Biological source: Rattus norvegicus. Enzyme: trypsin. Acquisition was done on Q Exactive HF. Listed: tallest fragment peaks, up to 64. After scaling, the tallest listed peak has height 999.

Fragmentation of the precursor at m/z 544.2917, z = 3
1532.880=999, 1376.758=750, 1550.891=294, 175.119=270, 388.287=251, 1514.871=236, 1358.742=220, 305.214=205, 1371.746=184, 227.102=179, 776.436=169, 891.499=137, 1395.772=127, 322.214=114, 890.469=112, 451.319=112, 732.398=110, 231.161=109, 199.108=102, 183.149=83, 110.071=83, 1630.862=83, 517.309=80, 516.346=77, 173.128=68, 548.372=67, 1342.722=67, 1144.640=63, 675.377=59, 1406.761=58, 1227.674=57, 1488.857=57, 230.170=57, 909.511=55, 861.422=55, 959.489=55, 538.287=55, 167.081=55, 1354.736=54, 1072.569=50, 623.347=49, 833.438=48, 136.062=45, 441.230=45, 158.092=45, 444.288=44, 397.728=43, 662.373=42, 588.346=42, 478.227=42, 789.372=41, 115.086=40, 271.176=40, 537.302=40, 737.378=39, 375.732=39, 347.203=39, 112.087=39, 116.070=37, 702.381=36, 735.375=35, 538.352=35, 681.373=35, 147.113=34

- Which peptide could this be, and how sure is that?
  (+304.21)-RLS(+79.97)GTGSAGATIR
Conf.: high

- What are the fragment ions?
  175.119 = y1, 305.214 = cleaved tag, 322.214 = b3-H3PO4 2+, 890.469 = y10, 732.398 = y8, 231.161 = b1 2+, 1630.862 = parent, 517.309 = y5, 1144.640 = b10-H3PO4, 675.377 = y7, 959.489 = y11-H3PO4, 538.287 = parent-H2O 3+, 1072.569 = y12-H3PO4, 623.347 = b11-H3PO4 2+, 441.230 = b5-H2O 2+, 158.092 = y1-NH3, 588.346 = y6, 271.176 = y2-NH3, 537.302 = b9-H3PO4 2+, 112.087 = imm. R-NH3

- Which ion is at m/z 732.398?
  Identity of m/z 732.398: y8 - the last 8 residues (GSAGATIR), charge 1+.

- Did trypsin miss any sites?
  1 left uncut: after R1.